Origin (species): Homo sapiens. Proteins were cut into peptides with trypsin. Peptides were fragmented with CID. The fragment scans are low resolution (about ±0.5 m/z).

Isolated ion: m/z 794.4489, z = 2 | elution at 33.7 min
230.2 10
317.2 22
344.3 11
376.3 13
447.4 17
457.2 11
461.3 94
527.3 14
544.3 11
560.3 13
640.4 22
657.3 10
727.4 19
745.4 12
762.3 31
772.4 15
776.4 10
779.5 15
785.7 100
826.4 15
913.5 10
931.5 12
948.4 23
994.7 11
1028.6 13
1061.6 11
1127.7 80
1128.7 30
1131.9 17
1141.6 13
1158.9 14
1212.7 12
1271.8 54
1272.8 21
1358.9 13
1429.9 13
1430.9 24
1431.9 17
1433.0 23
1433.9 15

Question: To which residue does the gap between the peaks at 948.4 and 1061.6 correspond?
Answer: Observed 113.2, residue mass 113.1, matched to leucine or isoleucine (L/I).

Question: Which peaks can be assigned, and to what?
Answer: precursor-H2O++ (785.7) | y4 (461.3) | b9 (1127.7) | y12 (1271.8) | y7 (762.3) | b9 isotope (1128.7) | y9 (948.4) | b1 (317.2) | b4 (640.4) | y12 isotope (1272.8) | b5 (727.4) | b6 (826.4) | b3 (527.3) | y9-NH3 (931.5) | y7-NH3 (745.4) | y10 (1061.6) | b7 (913.5) | y6-H2O (657.3)

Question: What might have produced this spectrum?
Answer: (tmt)-SPLLSVSVDGTQR
Confidence in the match: almost certain

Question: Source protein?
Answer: Propionyl-CoA carboxylase alpha chain, mitochondrial (PCCA, P05165), residues 600 to 612.

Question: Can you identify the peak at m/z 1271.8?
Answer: The m/z 1271.8 peak is y12, meaning the last 12 residues (PLLSVSVDGTQR), charge 1+.